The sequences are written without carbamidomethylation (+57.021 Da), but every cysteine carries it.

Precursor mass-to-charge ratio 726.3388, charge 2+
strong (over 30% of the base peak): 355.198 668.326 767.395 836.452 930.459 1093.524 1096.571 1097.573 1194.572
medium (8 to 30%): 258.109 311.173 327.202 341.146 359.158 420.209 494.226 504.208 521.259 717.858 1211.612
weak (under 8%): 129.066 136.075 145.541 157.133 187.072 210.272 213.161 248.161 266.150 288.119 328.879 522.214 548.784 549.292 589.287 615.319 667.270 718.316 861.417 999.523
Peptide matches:
  AGQ[Deamidated]TYYVFTGDTK | fairly high, 95%
Formula: C66H94N14O23 | Monoisotopic mass: 1450.6616 Da | Error: +1.0 ppm | Explained intensity: 47% | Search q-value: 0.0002 | Protein: Lipoprotein with Yx(FWY)xxD motif (FEAC_16380, A0A0D8FTF1) | Position in protein: 64-76 | Protein's organism: Ferrimicrobium acidiphilum | Residues whose order the peaks leave open: A1-G2, G10-D11, T12-K13
Peak assignments: 248.16 -> y2; 420.21 -> y4; 521.26 -> y5; 668.33 -> y6; 767.40 -> y7; 930.46 -> y8; 1093.52 -> y9; 1194.57 -> y10; 129.07 -> b2; 258.11 -> b3; 359.16 -> b4; 341.15 -> b4-18; 504.21 -> b5-18; 667.27 -> b6-18; 187.07 -> int GQ[Deamidated]; 288.12 -> int GQ[Deamidated]T; 136.08 -> imm(Y)

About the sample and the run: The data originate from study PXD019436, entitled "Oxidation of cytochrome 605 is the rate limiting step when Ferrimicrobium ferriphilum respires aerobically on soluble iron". Source organism: Ferrimicrobium acidiphilum DSM 19497. Sample details: strain: DSM 19497; material: cells. Protein digestion was performed with trypsin. These are HCD spectra acquired on Orbitrap Fusion.